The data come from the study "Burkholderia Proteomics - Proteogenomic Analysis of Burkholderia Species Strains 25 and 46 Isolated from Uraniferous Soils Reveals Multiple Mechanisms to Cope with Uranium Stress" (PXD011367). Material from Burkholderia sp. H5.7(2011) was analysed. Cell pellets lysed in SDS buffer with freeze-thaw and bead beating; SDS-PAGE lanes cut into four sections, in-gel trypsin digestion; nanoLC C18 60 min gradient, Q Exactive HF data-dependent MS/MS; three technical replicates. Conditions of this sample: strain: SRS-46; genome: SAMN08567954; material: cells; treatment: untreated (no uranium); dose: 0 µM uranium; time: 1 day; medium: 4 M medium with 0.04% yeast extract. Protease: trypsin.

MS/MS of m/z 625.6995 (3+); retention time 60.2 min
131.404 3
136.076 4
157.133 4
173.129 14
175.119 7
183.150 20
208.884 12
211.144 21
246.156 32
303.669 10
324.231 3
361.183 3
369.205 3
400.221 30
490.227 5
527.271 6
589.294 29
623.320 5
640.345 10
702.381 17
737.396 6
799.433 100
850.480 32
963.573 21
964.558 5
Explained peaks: {"y1": 175.119, "y2": 246.156, "y3": 361.183, "y4": 490.227, "y5": 589.294, "y6": 702.381, "y7": 799.433, "y7++": 400.221, "b5": 527.271, "b6": 640.345, "b7": 737.396, "b8": 850.480, "b9": 963.573, "b6-NH3": 623.320, "LP-CO internal": 183.150, "LP internal": 211.144, "LLP internal": 324.231}
Likeliest peptide: GPMQLLPILLPLVEDAR 99%
Theoretical neutral mass: 1874.0699 Da; Matched intensity: 86%; Bond coverage: 12 of 16; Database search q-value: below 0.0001; Neutral mass: 1874.077 Da